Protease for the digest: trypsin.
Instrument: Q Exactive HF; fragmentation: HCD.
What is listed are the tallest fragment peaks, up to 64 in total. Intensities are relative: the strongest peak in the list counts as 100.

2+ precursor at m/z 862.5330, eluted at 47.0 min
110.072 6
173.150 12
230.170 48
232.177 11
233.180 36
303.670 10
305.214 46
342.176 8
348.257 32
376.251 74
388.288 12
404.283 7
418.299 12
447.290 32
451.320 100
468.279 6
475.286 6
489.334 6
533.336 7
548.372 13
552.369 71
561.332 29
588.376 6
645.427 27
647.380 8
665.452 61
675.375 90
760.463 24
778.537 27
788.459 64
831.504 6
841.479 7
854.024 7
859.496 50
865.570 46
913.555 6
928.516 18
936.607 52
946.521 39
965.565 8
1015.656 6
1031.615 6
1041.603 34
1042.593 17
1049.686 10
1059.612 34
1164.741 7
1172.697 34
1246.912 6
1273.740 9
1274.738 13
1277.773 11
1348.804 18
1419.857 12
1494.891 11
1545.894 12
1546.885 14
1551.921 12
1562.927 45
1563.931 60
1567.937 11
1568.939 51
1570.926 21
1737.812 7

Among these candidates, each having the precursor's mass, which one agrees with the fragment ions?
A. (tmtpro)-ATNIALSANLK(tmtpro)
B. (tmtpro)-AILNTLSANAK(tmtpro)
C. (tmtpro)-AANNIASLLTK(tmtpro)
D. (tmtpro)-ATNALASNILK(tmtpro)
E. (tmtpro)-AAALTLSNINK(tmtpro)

Pick C, (tmtpro)-AANNIASLLTK(tmtpro). For the b and y ions, the match counts are 4 for A, 5 for B, 19 for C, 4 for D and 6 for E.

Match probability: 99%
Fragment annotation: y1 (451.320); y2 (552.369); y3 (665.452); y4 (778.537); y5 (865.570); y6 (936.607); y7 (1049.686); y9 (1277.773); y10 (1348.804); b1 (376.251); b2 (447.290); b3 (561.332); b4 (675.375); b5 (788.459); b6 (859.496); b7 (946.521); b8 (1059.612); b9 (1172.697); b10 (1273.740); b6-H2O (841.479); b7-H2O (928.516); b8-H2O (1041.603); b8-NH3 (1042.593); a1 (348.257); a3 (533.336); a4 (647.380); a5 (760.463); a6 (831.504); a8 (1031.615); precursor-NH3++ (854.024); internal-NNI (342.176); intact tag (305.214); b10 iso1 (1274.738)